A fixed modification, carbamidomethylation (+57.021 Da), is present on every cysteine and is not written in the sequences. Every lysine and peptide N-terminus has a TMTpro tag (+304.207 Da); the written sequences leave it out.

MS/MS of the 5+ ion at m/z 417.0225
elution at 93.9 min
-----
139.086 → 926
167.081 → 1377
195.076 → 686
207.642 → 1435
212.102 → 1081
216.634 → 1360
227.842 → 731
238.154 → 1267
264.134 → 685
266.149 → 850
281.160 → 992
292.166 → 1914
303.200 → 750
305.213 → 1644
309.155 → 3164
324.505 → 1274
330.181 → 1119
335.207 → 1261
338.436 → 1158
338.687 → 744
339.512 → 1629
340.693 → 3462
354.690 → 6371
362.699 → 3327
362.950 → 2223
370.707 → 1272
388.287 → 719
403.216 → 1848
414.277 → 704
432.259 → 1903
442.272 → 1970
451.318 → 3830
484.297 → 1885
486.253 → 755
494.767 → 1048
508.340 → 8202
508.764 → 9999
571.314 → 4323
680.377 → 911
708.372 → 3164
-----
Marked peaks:
- 451.318: y(1)
- 508.340: y(2)
- 303.200: y(3)(2+)
- 442.272: b(1)
- 571.314: b(2)
- 708.372: b(3)
- 354.690: b(3)(2+)
- 403.216: b(4)(2+)
- 508.764: b(6)(2+)
- 339.512: b(6)(3+)
- 484.297: y(7)-H3PO4(2+)
- 414.277: a(1)
- 680.377: a(3)
- 212.102: internal-PN
- 309.155: internal-PPN
- 305.213: cleaved tag
Best candidate: HEHPPNPPVS(+79.97)PGK
Probability: 0.99
Mods: phosphorylation on S10 | Monoisotopic mass: 2080.0752 Da | Matched intensity: 61% | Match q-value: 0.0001 | Protein match: Activating transcription factor 7-interacting protein 1 (ATF7IP, Q6VMQ6) | Residues: 664-676 | Organism: Homo sapiens | Observed mass: 2080.076 Da | Order taken from the database: P5-N6, P7-S10

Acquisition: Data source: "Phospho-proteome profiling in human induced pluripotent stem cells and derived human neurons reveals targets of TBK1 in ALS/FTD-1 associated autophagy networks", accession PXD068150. Organism of origin: Homo sapiens. Conditions of this sample: method: TMTpro 18-plex, Orbitrap HCD MS2. Cleaved with trypsin. Fragmentation: HCD.